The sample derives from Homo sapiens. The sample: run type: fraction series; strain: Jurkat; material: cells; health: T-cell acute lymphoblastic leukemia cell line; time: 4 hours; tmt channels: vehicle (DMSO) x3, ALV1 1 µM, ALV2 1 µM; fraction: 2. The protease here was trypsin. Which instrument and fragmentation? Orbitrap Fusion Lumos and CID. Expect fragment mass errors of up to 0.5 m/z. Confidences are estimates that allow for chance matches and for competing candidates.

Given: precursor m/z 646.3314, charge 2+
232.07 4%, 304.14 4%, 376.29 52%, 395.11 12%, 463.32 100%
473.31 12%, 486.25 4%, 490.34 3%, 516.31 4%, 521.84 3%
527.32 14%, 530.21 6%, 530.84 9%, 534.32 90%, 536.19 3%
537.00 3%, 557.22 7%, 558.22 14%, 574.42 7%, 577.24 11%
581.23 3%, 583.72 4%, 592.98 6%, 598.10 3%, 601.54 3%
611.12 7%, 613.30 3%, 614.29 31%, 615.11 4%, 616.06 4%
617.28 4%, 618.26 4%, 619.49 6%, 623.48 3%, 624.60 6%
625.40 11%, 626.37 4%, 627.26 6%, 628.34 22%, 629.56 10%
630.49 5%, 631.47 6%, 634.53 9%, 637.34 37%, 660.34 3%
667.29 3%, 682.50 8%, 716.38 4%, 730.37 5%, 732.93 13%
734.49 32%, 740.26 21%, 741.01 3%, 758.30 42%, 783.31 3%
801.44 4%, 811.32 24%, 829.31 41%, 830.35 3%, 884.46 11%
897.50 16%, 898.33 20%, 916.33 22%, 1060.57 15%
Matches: {"AC[Carbamidomethyl]YYSLASK[TMT6plex]": "99%"}
Elemental formula: C55[13C]4H91N12[15N]O17S
Bond coverage: 6 of 8
Peak assignments:
- 232.07: b2
- 376.29: y1
- 395.11: b3
- 463.32: y2
- 516.31: y3-18
- 530.21: a4
- 530.84: y7^2
- 534.32: y3
- 558.22: b4
- 627.26: b5-18
- 637.34: prec-18^2
- 716.38: y5-18
- 734.49: y5
- 740.26: b6-18
- 758.30: b6
- 811.32: b7-18
- 829.31: b7
- 830.35: b7 M+1
- 897.50: y6
- 898.33: b8-18
- 916.33: b8
- 1060.57: y7